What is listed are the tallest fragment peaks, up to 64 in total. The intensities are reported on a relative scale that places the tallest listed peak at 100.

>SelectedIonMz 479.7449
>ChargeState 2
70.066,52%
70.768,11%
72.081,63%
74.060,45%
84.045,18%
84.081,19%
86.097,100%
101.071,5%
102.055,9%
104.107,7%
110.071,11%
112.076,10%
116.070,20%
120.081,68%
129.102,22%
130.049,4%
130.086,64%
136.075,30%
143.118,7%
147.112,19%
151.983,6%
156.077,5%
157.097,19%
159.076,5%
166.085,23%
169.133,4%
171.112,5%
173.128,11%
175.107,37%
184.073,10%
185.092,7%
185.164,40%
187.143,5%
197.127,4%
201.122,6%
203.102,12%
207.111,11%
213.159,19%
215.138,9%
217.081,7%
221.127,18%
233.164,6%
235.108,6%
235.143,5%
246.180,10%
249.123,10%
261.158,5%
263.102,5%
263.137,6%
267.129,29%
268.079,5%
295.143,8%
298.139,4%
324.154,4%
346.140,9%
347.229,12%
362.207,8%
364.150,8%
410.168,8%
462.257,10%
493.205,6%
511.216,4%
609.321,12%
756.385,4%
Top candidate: TTFFDTVK
Conf.: 0.99
Elemental formula: C45H67N9O14 | Monoisotopic mass: 957.4807 Da | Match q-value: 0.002 | Measured neutral mass: 957.475 Da
Assigned peaks: imm V 72.081; a1+ 74.060; imm K-NH3 84.081; imm F 120.081; y1-H2O+ 129.102; y1-NH3+ 130.086; y1+ 147.112; a2+ 175.107; b2-H2O+ 185.092; b2+ 203.102; y2+ 246.180; internal-FDT-H2O 346.140; y3+ 347.229; internal-FDT 364.150; internal-FFD 410.168; y4+ 462.257; internal-TFFD 511.216; y5+ 609.321; y6+ 756.385

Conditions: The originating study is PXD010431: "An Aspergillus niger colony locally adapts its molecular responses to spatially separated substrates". Sample: Aspergillus niger. Conditions of this sample: extract: tryptic peptides. Digestion: trypsin. What were the spectra measured on? Q Exactive.